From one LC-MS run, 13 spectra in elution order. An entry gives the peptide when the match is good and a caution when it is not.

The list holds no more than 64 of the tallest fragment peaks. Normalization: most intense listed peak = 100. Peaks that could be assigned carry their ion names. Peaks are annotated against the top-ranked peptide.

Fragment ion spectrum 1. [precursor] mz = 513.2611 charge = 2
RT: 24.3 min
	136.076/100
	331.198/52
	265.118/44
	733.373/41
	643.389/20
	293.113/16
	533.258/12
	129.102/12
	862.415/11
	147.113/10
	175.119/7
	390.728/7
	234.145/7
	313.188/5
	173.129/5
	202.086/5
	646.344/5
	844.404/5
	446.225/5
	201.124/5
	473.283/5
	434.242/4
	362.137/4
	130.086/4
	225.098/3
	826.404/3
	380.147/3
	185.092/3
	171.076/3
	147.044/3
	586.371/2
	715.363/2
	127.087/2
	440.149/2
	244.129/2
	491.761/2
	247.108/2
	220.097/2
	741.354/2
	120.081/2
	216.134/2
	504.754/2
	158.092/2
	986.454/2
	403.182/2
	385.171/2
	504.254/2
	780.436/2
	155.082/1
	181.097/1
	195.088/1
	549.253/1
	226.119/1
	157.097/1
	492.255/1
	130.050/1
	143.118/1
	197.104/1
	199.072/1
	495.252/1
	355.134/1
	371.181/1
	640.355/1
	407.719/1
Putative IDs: not identified

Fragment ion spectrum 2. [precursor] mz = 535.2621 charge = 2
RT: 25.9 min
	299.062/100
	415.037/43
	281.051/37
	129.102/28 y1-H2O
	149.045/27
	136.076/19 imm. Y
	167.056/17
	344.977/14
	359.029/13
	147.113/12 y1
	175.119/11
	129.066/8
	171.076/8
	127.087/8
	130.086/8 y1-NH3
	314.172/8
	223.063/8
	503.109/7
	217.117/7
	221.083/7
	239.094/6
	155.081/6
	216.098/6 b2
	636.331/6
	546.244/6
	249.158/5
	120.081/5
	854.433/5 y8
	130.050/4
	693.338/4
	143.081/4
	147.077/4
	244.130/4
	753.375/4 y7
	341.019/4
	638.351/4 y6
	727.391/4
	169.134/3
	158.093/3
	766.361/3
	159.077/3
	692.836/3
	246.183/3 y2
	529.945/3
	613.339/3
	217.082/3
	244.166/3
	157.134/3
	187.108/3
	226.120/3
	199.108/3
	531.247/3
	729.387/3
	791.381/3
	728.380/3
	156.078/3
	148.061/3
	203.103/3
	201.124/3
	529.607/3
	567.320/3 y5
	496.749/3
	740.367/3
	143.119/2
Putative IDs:
1. TNTDASAYVK - 85%
Precursor error: +0.8 ppm
Matched intensity: 17%
Bond coverage: 6 of 9

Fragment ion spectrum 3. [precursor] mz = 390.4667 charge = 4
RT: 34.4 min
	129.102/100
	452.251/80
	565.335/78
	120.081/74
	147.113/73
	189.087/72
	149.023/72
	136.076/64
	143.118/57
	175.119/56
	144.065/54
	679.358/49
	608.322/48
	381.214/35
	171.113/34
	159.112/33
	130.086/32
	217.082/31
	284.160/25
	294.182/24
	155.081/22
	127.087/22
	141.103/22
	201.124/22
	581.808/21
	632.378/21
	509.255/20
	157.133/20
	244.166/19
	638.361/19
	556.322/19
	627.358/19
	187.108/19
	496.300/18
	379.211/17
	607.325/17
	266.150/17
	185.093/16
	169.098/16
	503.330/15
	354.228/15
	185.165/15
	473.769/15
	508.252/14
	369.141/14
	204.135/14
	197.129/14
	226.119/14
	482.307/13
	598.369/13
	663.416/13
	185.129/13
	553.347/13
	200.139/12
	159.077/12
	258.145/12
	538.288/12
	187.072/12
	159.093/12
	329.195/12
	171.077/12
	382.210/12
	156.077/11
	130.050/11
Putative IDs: no confident match

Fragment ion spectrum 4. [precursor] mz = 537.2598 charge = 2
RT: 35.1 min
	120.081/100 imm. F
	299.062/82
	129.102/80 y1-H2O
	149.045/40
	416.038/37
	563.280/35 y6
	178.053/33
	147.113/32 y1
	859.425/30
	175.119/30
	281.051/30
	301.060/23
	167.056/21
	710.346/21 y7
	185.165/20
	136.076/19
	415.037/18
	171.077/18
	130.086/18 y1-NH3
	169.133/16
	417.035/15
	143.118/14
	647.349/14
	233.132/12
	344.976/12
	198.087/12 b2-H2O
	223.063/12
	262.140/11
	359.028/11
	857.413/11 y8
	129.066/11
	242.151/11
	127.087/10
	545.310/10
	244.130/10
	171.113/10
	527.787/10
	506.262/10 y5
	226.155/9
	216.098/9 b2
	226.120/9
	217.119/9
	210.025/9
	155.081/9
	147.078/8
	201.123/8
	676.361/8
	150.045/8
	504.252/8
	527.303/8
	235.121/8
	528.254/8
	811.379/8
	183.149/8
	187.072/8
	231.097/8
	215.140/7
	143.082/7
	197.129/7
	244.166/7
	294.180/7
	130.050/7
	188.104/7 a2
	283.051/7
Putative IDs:
1. QSFFGGNSTK as its M+1 isotope - 99%
Matched intensity: 30%
Bond coverage: 5 of 9

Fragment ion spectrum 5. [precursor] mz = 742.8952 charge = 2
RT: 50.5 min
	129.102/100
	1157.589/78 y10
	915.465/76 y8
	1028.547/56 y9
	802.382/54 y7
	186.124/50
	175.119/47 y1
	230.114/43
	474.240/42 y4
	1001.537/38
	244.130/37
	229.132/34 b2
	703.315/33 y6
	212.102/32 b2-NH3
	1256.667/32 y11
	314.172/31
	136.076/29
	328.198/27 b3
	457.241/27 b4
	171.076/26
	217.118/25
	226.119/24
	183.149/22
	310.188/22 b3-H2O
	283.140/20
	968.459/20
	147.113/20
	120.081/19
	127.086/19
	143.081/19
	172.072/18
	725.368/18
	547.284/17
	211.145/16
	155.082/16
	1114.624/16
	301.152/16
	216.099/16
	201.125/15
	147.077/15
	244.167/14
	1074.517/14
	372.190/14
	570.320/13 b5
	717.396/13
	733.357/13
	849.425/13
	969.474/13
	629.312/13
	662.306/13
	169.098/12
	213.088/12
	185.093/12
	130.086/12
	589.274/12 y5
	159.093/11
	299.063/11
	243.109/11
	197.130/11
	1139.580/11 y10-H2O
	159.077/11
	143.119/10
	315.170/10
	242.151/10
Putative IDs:
1. [Carbamyl]-GKVEILVNDQGNR - 80%

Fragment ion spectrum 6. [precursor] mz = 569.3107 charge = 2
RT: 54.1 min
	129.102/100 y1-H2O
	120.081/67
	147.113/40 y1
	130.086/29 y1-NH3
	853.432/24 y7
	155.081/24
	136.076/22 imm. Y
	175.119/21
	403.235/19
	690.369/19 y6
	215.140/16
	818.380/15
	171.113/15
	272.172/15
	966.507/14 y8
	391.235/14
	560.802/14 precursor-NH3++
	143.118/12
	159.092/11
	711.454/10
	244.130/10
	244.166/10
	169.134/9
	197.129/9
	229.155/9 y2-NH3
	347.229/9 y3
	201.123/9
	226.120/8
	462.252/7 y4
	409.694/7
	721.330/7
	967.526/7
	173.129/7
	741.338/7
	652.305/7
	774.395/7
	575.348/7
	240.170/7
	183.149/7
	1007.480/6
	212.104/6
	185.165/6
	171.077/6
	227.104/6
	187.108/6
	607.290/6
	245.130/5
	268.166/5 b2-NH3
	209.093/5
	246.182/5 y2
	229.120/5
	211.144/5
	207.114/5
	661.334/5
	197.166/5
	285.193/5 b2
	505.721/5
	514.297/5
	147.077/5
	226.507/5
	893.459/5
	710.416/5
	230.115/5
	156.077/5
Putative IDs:
1. [Carbamyl]-KLYDIDTVK - 85%
Precursor error: -0.8 ppm
Matched intensity: 39%
Bond coverage: 7 of 8

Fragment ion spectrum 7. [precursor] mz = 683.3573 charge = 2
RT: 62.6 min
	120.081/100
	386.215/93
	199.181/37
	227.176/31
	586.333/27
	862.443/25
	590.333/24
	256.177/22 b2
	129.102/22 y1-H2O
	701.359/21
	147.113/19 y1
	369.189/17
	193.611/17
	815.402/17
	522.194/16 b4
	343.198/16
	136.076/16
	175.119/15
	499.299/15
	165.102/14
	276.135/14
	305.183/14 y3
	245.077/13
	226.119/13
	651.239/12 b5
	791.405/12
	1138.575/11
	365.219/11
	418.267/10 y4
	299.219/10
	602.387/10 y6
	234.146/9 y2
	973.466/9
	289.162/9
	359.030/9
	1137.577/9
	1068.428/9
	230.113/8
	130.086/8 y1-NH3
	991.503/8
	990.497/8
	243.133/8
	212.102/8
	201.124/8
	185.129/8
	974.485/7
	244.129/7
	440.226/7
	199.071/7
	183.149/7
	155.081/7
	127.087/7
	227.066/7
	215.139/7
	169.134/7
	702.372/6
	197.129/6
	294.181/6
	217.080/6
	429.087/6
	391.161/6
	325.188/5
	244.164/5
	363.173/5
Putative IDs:
1. RVC[Trioxidation]DEIAIIASK - 40%

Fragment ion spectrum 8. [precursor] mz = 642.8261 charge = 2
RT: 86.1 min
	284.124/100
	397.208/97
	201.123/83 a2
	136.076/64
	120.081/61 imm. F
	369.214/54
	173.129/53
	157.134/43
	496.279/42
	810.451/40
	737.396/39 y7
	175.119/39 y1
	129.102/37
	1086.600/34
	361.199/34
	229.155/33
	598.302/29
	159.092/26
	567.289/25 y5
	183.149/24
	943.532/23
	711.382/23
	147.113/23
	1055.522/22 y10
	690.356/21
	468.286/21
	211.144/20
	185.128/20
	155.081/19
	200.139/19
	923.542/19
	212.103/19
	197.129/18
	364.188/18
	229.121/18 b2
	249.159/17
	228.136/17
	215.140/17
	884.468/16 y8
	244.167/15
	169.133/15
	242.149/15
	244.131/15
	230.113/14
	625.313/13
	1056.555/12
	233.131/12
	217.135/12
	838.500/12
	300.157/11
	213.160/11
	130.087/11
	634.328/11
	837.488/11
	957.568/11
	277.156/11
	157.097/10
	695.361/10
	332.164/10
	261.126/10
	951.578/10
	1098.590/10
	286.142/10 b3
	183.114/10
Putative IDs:
1. DLGNFGIFSSAR as its M+1 isotope - 45%
2. DLGNFGIFSASR as its M+1 isotope - 35%

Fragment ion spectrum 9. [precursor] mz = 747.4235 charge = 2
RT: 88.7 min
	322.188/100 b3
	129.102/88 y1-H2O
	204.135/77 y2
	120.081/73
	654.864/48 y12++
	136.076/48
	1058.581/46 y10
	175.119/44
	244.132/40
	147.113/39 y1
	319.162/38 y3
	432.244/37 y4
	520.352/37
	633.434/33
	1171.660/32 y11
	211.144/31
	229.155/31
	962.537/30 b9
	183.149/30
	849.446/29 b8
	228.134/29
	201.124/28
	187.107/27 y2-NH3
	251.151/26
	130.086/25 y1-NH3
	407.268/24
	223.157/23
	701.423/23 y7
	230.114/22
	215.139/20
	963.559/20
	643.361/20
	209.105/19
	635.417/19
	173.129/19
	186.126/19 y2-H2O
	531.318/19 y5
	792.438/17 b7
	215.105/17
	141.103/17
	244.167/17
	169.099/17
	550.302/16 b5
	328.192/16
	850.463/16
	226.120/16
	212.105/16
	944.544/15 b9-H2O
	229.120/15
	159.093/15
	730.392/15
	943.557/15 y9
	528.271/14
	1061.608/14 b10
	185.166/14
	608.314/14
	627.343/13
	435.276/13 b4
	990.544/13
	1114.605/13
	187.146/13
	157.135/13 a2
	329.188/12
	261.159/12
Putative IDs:
1. LAHLDLEGLVLDGK as its M+1 isotope - 99%
Matched intensity: 46%
Bond coverage: 11 of 13

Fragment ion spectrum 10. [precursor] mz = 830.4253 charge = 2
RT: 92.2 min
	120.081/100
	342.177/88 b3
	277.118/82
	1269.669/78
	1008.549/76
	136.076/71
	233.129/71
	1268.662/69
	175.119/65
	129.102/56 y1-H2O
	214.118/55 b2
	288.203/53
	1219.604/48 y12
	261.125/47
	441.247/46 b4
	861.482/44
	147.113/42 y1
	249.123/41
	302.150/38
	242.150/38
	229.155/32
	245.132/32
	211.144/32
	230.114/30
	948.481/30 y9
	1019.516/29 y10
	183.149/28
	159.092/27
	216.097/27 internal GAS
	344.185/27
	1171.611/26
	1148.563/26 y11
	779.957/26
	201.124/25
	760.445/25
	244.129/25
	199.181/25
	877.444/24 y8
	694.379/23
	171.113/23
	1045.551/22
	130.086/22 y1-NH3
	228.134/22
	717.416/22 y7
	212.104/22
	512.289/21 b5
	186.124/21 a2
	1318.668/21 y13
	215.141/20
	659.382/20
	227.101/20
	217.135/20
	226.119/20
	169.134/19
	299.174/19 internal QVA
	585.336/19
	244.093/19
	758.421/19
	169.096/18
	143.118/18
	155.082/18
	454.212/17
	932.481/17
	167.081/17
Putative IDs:
1. [Carbamyl]-GLQVAEAAC[Carbamidomethyl]GASELLK - 90%
Precursor error: +3.8 ppm
Matched intensity: 27%
Bond coverage: 9 of 15

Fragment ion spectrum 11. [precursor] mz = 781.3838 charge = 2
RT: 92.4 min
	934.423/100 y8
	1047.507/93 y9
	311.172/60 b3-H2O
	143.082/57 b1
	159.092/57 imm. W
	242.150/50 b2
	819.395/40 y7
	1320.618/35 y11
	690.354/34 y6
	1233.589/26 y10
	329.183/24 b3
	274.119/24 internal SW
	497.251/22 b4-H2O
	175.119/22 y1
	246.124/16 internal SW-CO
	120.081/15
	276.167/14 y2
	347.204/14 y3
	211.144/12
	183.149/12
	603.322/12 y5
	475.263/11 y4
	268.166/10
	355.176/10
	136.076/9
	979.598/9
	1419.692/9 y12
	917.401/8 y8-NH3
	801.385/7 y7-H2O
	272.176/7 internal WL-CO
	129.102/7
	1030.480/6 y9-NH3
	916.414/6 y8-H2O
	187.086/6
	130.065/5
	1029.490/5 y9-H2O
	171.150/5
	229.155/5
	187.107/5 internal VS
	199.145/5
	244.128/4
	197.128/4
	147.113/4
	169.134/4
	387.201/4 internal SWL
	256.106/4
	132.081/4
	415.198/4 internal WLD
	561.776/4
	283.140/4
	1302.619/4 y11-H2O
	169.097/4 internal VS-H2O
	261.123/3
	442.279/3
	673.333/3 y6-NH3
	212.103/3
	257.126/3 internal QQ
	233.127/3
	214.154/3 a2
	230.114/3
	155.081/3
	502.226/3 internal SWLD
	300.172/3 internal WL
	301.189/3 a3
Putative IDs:
1. [Carbamyl]-VVSWLDESQQATR - 85%
Precursor error: -0.1 ppm
Matched intensity: 83%
Bond coverage: 12 of 12

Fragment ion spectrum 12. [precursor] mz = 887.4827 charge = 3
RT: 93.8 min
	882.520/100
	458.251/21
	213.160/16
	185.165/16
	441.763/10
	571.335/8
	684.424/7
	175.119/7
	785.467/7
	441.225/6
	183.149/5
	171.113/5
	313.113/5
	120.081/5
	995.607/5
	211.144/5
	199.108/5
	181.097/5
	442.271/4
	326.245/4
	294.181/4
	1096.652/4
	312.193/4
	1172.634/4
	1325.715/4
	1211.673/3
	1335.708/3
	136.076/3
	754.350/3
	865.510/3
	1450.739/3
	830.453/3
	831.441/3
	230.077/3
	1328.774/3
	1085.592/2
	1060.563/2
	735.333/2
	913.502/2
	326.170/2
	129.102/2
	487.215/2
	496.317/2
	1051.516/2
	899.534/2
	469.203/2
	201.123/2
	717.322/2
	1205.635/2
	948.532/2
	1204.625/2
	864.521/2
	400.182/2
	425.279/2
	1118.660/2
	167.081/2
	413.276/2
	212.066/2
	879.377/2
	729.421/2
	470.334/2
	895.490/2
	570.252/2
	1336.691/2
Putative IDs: no reliable match

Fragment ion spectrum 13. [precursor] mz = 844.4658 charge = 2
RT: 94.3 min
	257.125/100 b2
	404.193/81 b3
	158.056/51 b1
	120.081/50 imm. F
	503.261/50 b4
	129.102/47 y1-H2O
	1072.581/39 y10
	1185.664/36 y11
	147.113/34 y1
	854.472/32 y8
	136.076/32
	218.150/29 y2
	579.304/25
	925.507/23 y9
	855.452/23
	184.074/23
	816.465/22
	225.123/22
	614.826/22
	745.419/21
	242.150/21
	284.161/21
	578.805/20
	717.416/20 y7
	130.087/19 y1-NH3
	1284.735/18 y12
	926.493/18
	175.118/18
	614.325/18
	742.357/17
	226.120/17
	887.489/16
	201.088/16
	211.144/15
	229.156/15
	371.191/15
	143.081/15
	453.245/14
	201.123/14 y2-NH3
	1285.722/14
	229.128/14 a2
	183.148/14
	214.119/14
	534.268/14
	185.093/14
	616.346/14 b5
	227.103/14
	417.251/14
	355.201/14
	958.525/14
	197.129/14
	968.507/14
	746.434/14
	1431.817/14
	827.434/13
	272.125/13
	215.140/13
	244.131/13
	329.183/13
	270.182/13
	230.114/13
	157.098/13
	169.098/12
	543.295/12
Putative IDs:
1. [Carbamyl]-NVFVIFAHGSEILAK - 90%
Precursor error: +4.6 ppm
Matched intensity: 47%
Bond coverage: 10 of 14

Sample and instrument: The sample under study is from Sporothrix sp. Extracellular vesicles were isolated from two sporotrichosis agents, Sporothrix brasiliensis and Sporothrix schenckii, grown on solid medium, and their protein cargo was characterised by label-free proteomics to find shared and species-specific components. Three biological replicates per species were run, mostly in technical duplicate. Digestion of the proteins employed trypsin. Mass spectrometer: Orbitrap Exploris 480. Fragmentation method: HCD.